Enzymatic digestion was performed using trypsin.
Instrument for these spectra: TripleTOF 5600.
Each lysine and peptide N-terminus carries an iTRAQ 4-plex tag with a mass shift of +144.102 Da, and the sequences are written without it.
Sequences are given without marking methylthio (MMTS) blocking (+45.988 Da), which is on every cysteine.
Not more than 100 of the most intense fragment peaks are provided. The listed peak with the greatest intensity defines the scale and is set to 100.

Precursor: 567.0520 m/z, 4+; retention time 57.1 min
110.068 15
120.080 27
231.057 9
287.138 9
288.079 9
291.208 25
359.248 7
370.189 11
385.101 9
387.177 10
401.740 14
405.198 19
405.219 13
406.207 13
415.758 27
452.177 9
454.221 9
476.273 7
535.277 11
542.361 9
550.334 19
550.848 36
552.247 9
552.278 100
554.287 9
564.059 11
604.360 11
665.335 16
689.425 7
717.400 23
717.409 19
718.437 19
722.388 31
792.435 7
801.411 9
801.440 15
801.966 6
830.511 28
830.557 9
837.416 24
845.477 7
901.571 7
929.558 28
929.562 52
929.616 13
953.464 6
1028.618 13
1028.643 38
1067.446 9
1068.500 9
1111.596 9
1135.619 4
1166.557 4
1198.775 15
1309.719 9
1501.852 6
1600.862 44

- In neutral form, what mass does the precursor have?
  That works out to 2264.179 Da: (m/z − 1.00728) × 4.

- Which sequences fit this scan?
  KGENLVVAVDDDGLFTER, probability 0.99

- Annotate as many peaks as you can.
  120.080  Imm-F
287.138  y2-NH3
405.219  y3
415.758  b5^2
550.334  b8^2
552.278  y4
689.425  a4
717.409  b4
722.388  y6
830.511  b5
837.416  y7
901.571  a6
929.562  b6
1028.643  b7
1067.446  y9
1166.557  y10
1600.862  b13

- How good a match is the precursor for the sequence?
  m/z calculated: 567.0546. Resulting error: -4.5 ppm.